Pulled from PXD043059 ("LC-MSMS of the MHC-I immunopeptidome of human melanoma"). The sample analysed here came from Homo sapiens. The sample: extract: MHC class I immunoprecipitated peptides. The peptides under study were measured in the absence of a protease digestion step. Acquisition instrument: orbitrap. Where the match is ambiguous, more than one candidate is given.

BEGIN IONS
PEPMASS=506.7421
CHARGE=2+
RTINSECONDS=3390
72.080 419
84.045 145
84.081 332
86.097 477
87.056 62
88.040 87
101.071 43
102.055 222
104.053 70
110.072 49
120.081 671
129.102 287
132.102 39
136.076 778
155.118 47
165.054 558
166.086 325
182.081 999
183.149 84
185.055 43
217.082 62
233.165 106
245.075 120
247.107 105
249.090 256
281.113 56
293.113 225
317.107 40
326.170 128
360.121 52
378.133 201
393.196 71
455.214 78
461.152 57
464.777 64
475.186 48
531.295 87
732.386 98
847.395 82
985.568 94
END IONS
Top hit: KLASMSNDF
Probability: 0.90
Other contenders: nothing close
Formula: C43H69N11O15S | Calculated monoisotopic mass: 1011.4695 Da | Share of listed intensity explained: 32% | Protein match: Syntaxin-5 (STX5, Q13190) | Residues: 182-190 | Organism: Homo sapiens | Precursor neutral mass: 1011.470 Da
Identified fragments: 84.081: immonium K-NH3, 86.097: immonium L/I, 87.056: immonium N, 88.040: immonium D, 104.053: immonium M, 120.081: immonium F, 166.086: y1, 281.113: y2, 317.107: int(SND), 378.133: y3-NH3, 531.295: b5, 847.395: b8